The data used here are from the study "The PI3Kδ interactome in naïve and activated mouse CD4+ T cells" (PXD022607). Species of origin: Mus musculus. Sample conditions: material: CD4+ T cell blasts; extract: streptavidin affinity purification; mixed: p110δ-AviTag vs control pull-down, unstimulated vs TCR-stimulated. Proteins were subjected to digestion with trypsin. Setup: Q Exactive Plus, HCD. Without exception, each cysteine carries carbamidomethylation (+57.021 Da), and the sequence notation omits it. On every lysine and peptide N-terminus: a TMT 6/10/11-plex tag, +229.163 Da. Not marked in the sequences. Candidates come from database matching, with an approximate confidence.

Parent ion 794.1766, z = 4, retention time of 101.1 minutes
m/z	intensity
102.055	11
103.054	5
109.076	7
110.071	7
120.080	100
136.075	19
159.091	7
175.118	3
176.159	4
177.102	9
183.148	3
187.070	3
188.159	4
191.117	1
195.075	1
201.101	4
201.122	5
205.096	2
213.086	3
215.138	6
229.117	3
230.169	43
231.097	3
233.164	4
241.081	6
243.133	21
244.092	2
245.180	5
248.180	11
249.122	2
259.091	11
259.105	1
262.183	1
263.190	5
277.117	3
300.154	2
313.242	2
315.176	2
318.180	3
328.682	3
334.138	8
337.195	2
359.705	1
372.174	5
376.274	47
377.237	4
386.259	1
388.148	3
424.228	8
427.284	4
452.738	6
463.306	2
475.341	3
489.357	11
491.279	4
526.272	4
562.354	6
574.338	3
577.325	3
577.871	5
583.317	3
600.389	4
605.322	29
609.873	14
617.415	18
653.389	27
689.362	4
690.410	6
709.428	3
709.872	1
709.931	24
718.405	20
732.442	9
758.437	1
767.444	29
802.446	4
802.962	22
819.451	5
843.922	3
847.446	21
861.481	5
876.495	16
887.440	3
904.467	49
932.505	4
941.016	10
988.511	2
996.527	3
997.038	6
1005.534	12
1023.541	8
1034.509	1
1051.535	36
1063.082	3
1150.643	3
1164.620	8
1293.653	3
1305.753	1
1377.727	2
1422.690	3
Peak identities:
mz,ion
376.274,y1
489.357,y2
245.180,y2^2
617.415,y3
732.442,y4
861.481,y5
609.873,y6^2
653.389,y7^2
709.931,y8^2
767.444,y9^2
802.962,y10^2
876.495,y11^2
941.016,y12^2
1005.534,y13^2
377.237,b1
491.279,b2
605.322,b3
718.405,b4
847.446,b5
904.467,b6
1051.535,b7
1164.620,b8
1293.653,b9
1422.690,b10
600.389,y3-17
758.437,y9-18^2
932.505,y12-17^2
996.527,y13-18^2
887.440,b6-17
1034.509,b7-17
577.325,a3
690.410,a4
819.451,a5
1023.541,a7
177.102,internal GF-28
187.070,internal EG
201.122,internal IS
205.096,internal GF
215.138,internal LE-28
229.117,internal DI
231.097,internal EE-28
241.081,internal EE-18
243.133,internal LE
244.092,internal DQ
249.122,internal EF-28
259.091,internal EE
259.105,internal EF-18
277.117,internal EF
300.154,internal LEG
318.180,internal GFL
334.138,internal EGF
372.174,internal LEE
574.338,internal SKE
689.362,internal SKED
102.055,immonium E
120.080,immonium F
230.169,whole tag
997.038,y13-18^2 isotope
Ranking:
1. FNNLEGFLEEFADISKEDQIK (prob. 0.99)
Elemental formula: C136[13C]12H228N29[15N]3O44; Calculated mass: 3172.6901 Da; Intensity explained: 82%; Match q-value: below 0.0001; Neutral mass: 3172.677 Da; Residues the ladder does not order: none